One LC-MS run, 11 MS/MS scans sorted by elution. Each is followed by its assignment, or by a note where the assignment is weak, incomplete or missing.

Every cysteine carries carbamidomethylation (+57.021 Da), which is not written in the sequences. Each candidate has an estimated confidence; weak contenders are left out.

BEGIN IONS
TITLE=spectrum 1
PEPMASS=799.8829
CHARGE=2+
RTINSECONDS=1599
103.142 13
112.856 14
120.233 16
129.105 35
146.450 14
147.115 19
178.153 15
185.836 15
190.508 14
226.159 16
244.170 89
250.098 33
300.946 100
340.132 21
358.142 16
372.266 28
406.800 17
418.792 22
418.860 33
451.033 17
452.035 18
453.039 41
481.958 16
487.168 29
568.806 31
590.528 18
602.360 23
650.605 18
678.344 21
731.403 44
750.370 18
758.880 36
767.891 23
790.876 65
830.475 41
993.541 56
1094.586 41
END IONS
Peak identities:
147.12: y1 +K
244.17: y2 +P
372.27: y3 +K
602.36: y5 +TE
731.40: y6 +E
830.48: y7 +V
993.54: y8 +Y
1094.59: y9 +T
678.34: y11 2+ +NM(ox)
358.14: b3 +ENN
129.11: y1-H2O
226.16: y2-H2O
340.13: b3-H2O
487.17: b4-H2O
790.88: precursor-H2O 2+
Possible identities:
* ENNM(ox)TYVETEKPK (99%)
Theoretical neutral mass: 1597.7294 Da; Order not shown by the fragments: E1-N2, T9-E10

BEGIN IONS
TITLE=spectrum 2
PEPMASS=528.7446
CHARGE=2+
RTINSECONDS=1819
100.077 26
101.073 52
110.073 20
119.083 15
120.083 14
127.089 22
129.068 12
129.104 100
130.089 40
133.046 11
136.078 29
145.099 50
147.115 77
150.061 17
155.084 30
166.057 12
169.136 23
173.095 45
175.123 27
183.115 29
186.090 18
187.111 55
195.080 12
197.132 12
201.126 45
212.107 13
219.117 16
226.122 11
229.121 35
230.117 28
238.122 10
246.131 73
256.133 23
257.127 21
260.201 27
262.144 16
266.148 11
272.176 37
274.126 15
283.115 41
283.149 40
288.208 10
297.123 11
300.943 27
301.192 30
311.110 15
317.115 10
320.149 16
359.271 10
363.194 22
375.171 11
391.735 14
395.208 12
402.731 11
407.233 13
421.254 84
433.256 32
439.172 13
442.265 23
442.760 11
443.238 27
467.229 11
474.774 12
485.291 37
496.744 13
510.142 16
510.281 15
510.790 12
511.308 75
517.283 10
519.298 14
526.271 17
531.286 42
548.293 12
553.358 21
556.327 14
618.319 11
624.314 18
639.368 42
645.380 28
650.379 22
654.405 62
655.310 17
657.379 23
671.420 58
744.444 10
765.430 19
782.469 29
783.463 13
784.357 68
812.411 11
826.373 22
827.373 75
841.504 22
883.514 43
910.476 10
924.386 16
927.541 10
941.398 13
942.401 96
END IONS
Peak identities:
147.12: y1 +K
262.14: y2 +D
618.32: y5 +QLD
439.17: b3 +M(ox)QY
130.09: y1-NH3
136.08: immonium Y
Possible identities:
* M(ox)QYQLDDK (80%)
* something else (20%)

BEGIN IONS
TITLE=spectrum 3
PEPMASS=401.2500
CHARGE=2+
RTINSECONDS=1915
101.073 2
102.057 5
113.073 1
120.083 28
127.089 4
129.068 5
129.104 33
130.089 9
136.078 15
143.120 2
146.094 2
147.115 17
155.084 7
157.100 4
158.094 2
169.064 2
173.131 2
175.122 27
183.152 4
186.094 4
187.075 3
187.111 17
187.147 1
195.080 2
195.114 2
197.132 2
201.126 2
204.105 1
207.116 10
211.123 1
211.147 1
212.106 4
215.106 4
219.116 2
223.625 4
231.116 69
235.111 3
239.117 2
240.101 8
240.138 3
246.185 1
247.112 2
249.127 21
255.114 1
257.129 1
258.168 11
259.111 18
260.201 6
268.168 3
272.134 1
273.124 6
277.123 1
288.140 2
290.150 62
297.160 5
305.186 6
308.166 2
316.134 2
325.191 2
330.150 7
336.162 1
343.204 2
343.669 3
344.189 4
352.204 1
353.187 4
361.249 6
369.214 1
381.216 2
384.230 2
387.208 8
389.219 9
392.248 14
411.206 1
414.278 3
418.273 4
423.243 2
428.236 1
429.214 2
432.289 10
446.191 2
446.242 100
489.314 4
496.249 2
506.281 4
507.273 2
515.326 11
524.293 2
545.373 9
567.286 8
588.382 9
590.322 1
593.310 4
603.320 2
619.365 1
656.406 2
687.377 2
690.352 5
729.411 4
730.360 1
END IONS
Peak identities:
147.12: y1 +K
260.20: y2 +L
361.25: y3 +T
432.29: y4 +A
545.37: y5 +L
257.13: b2 +QQ
129.10: y1-H2O
130.09: y1-NH3
414.28: y4-H2O
656.41: y6-NH3
239.12: b2-H2O
240.10: b2-NH3
352.20: b3-H2O
353.19: b3-NH3
423.24: b4-H2O
524.29: b5-H2O
101.07: a1
392.25: precursor-H2O 2+
Possible identities:
* QQLATLK (90%)
Theoretical neutral mass: 800.4756 Da; Order not shown by the fragments: none

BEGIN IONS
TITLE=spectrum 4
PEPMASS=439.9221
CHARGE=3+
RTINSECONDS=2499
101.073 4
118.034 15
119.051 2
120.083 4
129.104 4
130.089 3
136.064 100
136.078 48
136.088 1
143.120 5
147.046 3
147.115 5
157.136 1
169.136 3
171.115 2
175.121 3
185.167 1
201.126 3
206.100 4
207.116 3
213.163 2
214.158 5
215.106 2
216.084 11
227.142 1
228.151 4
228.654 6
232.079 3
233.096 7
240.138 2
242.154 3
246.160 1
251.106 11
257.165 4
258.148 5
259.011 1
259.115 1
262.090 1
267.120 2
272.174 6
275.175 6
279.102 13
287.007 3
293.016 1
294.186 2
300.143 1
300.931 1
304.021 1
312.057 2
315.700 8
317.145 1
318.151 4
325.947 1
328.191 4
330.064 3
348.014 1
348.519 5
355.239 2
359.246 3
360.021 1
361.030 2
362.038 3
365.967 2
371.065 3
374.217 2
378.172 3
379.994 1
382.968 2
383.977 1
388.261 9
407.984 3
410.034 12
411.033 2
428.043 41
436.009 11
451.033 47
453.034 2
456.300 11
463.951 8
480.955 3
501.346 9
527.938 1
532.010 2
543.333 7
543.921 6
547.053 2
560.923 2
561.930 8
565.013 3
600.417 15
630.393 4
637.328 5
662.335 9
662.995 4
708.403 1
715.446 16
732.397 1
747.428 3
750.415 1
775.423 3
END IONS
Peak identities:
175.12: y1 +R
246.16: y2 +A
359.25: y3 +L
456.30: y4 +P
228.65: y4 2+
543.33: y5 +S
662.34: b6
775.42: b7 +I
228.15: y2-H2O
747.43: a7
136.08: immonium Y
Possible identities:
* YRDIGGISPLAR (90%)
Theoretical neutral mass: 1316.7201 Da; Order not shown by the fragments: Y1-G6
Probably co-isolated: YDVLLQK/2 at m/z 439.76, with y1 147.12, y2 275.18, b2 279.10, b3 378.17, y3 388.26, y4 501.35, y5 600.42, y6 715.45

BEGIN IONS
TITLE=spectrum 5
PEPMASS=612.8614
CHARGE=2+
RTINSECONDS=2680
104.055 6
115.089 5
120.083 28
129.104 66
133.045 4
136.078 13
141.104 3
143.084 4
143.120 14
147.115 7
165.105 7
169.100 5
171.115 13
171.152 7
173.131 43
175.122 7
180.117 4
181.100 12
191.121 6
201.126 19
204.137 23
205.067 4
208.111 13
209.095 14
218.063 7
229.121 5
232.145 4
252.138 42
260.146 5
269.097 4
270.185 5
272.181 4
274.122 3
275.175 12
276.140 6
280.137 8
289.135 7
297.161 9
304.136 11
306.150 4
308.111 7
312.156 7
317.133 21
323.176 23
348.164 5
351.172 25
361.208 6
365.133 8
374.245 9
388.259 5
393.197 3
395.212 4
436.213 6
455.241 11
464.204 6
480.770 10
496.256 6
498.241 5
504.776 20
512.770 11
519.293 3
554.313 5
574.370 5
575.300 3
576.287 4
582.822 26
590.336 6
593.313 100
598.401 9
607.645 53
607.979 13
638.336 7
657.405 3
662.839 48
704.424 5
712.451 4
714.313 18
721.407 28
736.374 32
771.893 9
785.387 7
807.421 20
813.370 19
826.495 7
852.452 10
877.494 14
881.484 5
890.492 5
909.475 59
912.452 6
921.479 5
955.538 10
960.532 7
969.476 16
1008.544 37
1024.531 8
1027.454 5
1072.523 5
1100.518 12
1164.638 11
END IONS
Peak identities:
147.12: y1 +K
204.14: y2 +G
275.18: y3 +A
388.26: y4 +I
598.40: y6 +PI
712.45: y7 +N
826.50: y8 +N
955.54: y9 +E
171.12: b2 +GL
270.19: b3 +V
129.10: y1-H2O
519.29: y10-NH3 2+
143.12: a2
Possible identities:
* GLVENNPIIAGK (90%)
Theoretical neutral mass: 1223.6874 Da; Order not shown by the fragments: G1-L2, P7-I8
Probably co-isolated: QPAAFCGVVGMKPTYGR/3 at m/z 613.65, with y1 175.12, y2 232.15, b3 297.16, y3 395.21, y4 496.26, y5 593.31, y6 721.41, y7 852.45, y8 909.48, y9 1008.54, y11 1164.64

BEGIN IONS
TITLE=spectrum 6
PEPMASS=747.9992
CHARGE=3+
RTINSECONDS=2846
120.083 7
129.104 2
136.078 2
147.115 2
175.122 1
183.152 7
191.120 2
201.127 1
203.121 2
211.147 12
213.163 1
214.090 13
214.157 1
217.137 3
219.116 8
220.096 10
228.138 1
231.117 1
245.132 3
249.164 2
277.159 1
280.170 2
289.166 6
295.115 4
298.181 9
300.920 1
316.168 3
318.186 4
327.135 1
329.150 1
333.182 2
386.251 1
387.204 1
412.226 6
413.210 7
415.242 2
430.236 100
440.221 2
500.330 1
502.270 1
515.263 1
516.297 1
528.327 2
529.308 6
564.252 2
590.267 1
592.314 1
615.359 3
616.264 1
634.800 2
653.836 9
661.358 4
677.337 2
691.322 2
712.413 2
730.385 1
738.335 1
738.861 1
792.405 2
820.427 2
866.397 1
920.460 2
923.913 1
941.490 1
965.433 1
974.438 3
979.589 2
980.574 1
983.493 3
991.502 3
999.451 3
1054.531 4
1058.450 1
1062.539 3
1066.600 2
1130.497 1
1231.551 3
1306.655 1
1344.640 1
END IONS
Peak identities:
175.12: y1 +R
289.17: y2 +N
590.27: y4 +WD
691.32: y5 +T
999.45: y8 +GNH
1130.50: y9 +M
1231.55: y10 +T
616.26: y10 2+
1344.64: y11 +I
738.34: y12 2+ +M
866.40: y15 2+ +GAQ
923.91: y16 2+ +D
974.44: y17 2+ +T
295.12: b2 +FM(ox)
965.43: y17-H2O 2+
231.12: b2-CH4SO
120.08: immonium F
Possible identities:
* FM(ox)TDGAQMITMGNHTWDNR (90%)
Theoretical neutral mass: 2240.9401 Da; Order not shown by the fragments: F1-M2, G5-Q7, G12-H14, W16-D17

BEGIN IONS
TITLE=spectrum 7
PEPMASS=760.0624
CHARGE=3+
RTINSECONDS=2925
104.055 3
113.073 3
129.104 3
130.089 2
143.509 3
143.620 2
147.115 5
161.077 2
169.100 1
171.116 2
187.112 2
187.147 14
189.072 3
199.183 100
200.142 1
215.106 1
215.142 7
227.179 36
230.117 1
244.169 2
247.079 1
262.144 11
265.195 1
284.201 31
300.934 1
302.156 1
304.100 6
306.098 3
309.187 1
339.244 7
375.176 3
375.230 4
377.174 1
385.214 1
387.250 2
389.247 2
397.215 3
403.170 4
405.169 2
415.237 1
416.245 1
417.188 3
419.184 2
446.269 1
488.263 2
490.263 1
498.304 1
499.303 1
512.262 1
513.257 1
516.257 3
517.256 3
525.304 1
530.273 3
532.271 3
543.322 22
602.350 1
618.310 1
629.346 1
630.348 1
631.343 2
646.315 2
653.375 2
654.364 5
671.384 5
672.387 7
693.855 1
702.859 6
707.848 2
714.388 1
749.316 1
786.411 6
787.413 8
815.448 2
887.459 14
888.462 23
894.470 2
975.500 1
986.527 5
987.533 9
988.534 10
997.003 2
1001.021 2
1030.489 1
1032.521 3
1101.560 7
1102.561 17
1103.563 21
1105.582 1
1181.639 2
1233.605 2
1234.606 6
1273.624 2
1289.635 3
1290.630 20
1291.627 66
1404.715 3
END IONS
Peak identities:
147.12: y1 +K
1181.64: y11
714.39: y13 2+ +FV
815.45: y15 2+ +TT
997.00: y18 2+ +SEM(ox)
1032.52: y19 2+ +A
215.14: b2 +TL
1234.61: b11
129.10: y1-H2O
130.09: y1-NH3
187.15: a2
104.06: immonium M
Possible identities:
* TLASEM(ox)TTFVHSQAALDQAIK (90%)
Theoretical neutral mass: 2277.1311 Da; Order not shown by the fragments: T1-L2, S4-M6, F9-V10, S12-I20

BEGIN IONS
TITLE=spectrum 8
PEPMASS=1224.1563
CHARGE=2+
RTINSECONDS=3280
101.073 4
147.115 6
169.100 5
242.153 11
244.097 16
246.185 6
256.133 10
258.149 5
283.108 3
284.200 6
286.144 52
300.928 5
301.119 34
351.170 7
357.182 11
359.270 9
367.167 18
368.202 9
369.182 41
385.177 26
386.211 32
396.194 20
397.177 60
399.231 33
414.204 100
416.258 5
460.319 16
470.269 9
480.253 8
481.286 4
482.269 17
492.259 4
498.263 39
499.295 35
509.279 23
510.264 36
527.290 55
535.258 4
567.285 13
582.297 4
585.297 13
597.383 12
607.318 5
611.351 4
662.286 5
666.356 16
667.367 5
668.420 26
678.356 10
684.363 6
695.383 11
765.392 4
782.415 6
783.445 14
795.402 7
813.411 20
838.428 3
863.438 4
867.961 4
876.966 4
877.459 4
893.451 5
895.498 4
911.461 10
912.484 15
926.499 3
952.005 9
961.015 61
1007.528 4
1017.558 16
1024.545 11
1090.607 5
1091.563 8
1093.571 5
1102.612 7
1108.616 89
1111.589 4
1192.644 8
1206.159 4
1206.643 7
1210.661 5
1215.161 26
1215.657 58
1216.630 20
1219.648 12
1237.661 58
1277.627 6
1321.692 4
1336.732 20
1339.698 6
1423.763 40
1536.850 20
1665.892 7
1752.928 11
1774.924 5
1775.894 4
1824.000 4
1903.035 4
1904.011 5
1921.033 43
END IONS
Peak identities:
147.12: y1 +K
246.19: y2 +V
359.27: y3 +L
460.32: y4 +T
597.38: y5 +H
668.42: y6 +A
783.45: y7 +D
912.48: y8 +E
1108.62: y10 +PV
1237.66: y11 +E
1336.73: y12 +V
1423.76: y13 +S
1536.85: y14 +L
1665.89: y15 +E
1752.93: y16 +S
876.97: y16 2+
1921.03: y18 +PA
961.02: y18 2+
1017.56: y19 2+ +L
1102.61: y21 2+ +GL
244.10: b2 +QD
301.12: b3 +G
414.20: b4 +L
527.29: b5 +L
695.38: b7 +PA
782.42: b8 +S
911.46: b9 +E
1024.55: b10 +L
1111.59: b11 +S
1339.70: b13 +VE
1090.61: y10-H2O
1219.65: y11-H2O
867.96: y16-H2O 2+
952.01: y18-H2O 2+
283.11: b3-H2O
396.19: b4-H2O
397.18: b4-NH3
509.28: b5-H2O
510.26: b5-NH3
607.32: b6-NH3
678.36: b7-NH3
765.39: b8-NH3
893.45: b9-H2O
1007.53: b10-NH3
1093.57: b11-H2O
1192.64: b12-H2O
1321.69: b13-H2O
101.07: a1
386.21: a4
499.30: a5
169.10: int. PA
256.13: int. PAS
284.20: int. GLL
286.14: int. DGL
385.18: int. PASE
399.23: int. DGLL
498.26: int. PASEL
585.30: int. PASELS
Possible identities:
* QDGLLPASELSVEPVEDAHTLVK (99%)
Theoretical neutral mass: 2446.2591 Da; Order not shown by the fragments: Q1-D2, P6-A7, P14-V15

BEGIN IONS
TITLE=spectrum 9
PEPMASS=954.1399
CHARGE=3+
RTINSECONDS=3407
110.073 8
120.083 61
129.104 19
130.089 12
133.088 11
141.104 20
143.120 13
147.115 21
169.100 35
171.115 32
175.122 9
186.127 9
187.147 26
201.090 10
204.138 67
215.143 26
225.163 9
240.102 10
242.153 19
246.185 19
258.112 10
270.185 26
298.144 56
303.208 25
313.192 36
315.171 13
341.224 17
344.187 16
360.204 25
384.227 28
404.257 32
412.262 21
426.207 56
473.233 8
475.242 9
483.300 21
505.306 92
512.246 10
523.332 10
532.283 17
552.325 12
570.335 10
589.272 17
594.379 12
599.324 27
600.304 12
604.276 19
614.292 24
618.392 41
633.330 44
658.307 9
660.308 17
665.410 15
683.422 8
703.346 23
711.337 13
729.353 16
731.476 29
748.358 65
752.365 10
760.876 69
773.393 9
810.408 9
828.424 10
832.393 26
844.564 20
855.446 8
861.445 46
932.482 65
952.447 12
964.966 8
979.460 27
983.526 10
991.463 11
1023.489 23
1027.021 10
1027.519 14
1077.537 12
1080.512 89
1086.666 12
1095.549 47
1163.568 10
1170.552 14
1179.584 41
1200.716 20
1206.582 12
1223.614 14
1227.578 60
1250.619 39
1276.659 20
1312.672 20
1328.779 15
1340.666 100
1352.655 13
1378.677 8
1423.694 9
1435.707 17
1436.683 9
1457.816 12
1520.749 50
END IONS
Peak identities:
147.12: y1 +K
246.19: y2 +V
532.28: y5 +GND
633.33: y6 +T
748.36: y7 +D
861.45: y8 +I
932.48: y9 +A
1095.55: y10 +Y
1223.61: y11 +Q
1352.66: y12 +E
1423.69: y13 +A
1520.75: y14 +P
760.88: y14 2+
952.45: b8
1023.49: b9 +A
512.25: b9 2+
1170.55: b10 +F
1227.58: b11 +G
614.29: b11 2+
1340.67: b12 +L
964.97: b17 2+
129.10: y1-H2O
130.09: y1-NH3
344.19: y3-NH3
1077.54: y10-H2O
1206.58: y11-NH3
703.35: y13-H2O 2+
752.37: y14-NH3 2+
1276.66: b12-CH4SO
810.41: b15-H2O 2+
1312.67: a12
298.14: int. PAE
426.21: int. PAEQ
589.27: int. PAEQY
660.31: int. PAEQYA
110.07: immonium H
120.08: immonium F
Possible identities:
* VLHPM(ox)GWDAFGLPAEQYAIDTGNDVK (99%)
Theoretical neutral mass: 2859.3538 Da; Order not shown by the fragments: V1-D8, G22-D24
Probably co-isolated: TLEEGQAVTFEVEDGQR/2 at m/z 954.46, with y1 175.12, b2 215.14, y3 360.20, b4 473.23, y5 604.28, b7 729.35, b8 828.42, y7 832.39, y8 979.46, y9 1080.51, y10 1179.58, y11 1250.62, y12 1378.68, y13 1435.71

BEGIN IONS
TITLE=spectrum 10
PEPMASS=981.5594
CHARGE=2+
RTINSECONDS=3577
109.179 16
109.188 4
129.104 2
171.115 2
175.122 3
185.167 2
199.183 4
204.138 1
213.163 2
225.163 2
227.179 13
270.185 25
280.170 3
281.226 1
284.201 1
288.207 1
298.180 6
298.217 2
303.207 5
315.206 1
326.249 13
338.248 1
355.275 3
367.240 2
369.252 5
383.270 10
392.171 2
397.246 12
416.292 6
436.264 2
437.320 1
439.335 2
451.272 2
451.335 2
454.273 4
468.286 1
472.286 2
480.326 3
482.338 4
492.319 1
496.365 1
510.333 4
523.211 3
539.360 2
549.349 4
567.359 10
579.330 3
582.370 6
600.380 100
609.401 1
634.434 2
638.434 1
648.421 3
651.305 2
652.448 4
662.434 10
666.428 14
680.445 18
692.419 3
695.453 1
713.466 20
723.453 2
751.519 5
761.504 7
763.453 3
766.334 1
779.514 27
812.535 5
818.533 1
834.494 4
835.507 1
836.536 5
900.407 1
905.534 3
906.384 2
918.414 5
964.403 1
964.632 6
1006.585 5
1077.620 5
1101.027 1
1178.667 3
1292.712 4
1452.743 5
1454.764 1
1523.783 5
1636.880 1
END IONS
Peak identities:
175.12: y1 +R
288.21: y2 +I
451.27: y3 +Y
579.33: y4 +Q
692.42: y5 +L
763.45: y6 +A
834.49: y7 +A
905.53: y8 +A
1006.59: y9 +T
1077.62: y10 +A
1178.67: y11 +T
1292.71: y12 +N
1452.74: y13 +C
1523.78: y14 +A
1636.88: y15 +I
227.18: b2 +LL
326.25: b3 +V
439.34: b4 +I
199.18: a2
Possible identities:
* LLVIACNTATAAALQYIR (99%)
Theoretical neutral mass: 1961.0768 Da; Order not shown by the fragments: none

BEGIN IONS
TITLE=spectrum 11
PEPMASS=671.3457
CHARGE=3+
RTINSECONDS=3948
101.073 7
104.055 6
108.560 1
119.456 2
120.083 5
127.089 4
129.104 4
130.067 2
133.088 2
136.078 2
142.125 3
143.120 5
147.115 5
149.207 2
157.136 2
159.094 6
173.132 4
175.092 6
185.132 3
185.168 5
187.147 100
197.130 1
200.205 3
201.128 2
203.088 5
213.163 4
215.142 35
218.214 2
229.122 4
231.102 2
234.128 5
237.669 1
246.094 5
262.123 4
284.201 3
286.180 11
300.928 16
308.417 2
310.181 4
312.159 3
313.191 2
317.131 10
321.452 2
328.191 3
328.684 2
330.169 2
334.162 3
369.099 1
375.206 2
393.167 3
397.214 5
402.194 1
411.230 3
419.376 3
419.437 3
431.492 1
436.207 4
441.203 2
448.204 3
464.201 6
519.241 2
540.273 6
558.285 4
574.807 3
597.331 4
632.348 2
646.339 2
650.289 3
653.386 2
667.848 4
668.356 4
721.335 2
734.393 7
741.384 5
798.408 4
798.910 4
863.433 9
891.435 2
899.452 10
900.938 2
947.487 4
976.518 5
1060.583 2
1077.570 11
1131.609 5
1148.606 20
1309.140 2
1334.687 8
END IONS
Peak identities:
147.12: y1 +K
310.18: y2 +Y
397.21: y3 +S
597.33: y5 +SL
734.39: y6 +H
863.43: y7 +E
976.52: y8 +I
1077.57: y9 +T
1148.61: y10 +A
574.81: y10 2+
1334.69: y11 +W
667.85: y11 2+
741.38: y12 2+ +F
798.41: y13 2+ +N
899.45: y15 2+ +AM
215.14: b2 +TL
286.18: b3 +A
129.10: y1-H2O
947.49: y16-NH3 2+
197.13: b2-H2O
187.15: a2
157.14: int. LA-CO
173.13: int. SL-CO
175.09: int. AM-CO
185.13: int. LA
201.13: int. SL
203.09: int. AM
234.13: int. NF-CO
246.09: int. MN
262.12: int. NF
317.13: int. AMN
334.16: int. FW
448.20: int. NFW
464.20: int. AMNF
519.24: int. NFWA
104.06: immonium M
120.08: immonium F
136.08: immonium Y
159.09: immonium W
668.36: y11 2+ 13C
798.91: y13 2+ 13C
Possible identities:
* TLAMNFWATIEHSLSYK (99%)
Theoretical neutral mass: 2010.9873 Da; Order not shown by the fragments: T1-L2, S13-L14

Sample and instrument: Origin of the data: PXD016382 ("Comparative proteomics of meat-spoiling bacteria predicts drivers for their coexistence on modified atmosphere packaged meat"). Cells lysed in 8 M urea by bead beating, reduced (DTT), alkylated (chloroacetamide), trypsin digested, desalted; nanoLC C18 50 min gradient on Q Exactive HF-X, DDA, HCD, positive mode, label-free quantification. The sample: material: bacterial cells; medium: meat simulation medium; time: exponential growth phase. Peptides were generated by digestion with trypsin. MS2 spectra: HCD, acquired on Q Exactive HF-X.